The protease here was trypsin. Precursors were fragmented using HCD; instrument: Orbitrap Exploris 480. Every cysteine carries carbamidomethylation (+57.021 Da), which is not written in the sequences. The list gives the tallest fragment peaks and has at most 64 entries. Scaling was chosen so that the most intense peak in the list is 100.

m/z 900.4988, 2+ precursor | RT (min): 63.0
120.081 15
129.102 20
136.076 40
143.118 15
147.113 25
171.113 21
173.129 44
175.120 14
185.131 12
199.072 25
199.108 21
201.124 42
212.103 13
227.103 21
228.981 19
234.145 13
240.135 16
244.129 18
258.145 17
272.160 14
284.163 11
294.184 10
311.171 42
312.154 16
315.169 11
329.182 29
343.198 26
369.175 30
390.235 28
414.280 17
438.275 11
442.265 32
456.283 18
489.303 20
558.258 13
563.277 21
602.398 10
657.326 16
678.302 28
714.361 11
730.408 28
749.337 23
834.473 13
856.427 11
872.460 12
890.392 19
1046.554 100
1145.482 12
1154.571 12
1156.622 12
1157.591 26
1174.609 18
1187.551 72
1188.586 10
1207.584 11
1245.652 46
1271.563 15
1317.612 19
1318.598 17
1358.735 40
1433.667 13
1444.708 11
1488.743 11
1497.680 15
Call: VASAILAQPDMTLVGVSK 99%
Chemical formula: C79H138N20O25S
Theoretical neutral mass: 1798.9863 Da
Error: -1.8 ppm
Backbone bonds with an ion: 12 of 17
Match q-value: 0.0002
Measured neutral mass: 1798.983 Da
Order not fixed by the main ion series: V1-A2, P9-D10, M11-L13, G15-V16
Marked peaks:
129.10	y1-H2O
143.12	a2
147.11	y1
171.11	b2
234.15	y2
240.14	b3-H2O
244.13	internal GVS
258.15	b3
272.16	internal SAI
311.17	b4-H2O
329.18	b4
343.20	internal ASAI
390.24	y4
442.27	b5
489.30	y5
558.26	internal PDMTL
657.33	internal PDMTLV
834.47	y8
1046.55	y10
1157.59	y11-NH3
1174.61	y11
1245.65	y12
1358.74	y13